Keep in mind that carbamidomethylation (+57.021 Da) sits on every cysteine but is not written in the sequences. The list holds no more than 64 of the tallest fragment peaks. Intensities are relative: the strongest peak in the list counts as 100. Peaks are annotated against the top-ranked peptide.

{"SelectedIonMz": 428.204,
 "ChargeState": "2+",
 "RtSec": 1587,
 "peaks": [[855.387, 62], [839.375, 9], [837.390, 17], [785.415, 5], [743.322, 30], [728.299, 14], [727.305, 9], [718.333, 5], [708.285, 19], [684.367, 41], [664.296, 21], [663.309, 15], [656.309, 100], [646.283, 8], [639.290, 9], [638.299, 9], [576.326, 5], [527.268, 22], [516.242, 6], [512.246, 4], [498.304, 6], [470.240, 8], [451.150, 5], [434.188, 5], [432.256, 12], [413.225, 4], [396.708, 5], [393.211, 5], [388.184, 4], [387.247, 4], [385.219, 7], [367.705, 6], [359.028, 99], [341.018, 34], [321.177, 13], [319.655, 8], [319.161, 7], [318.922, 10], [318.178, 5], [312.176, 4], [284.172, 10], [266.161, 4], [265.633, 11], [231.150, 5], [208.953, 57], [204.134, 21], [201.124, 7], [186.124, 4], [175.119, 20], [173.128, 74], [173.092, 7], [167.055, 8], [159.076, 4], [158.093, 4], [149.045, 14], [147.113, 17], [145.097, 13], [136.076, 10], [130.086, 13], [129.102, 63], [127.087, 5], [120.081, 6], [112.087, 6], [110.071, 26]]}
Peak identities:
147.113 y(1) +K
204.134 y(2) +G
318.178 y(3) +N
727.305 y(6) +FM[Oxidation]D
129.102 y(1)-H2O
130.086 y(1)-NH3
186.124 y(2)-H2O
516.242 y(5)-CH4SO
663.309 y(6)-CH4SO
120.081 imm. F
Assignment: KFM[Oxidation]DNGK (90%)
Monoisotopic mass: 854.3956 Da
Matched intensity: 15%
Bonds covered: 4 of 6
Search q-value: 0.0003
Residues whose order the peaks leave open: F2-D4

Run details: The digestion used trypsin. Instrument of acquisition: Orbitrap Exploris 480.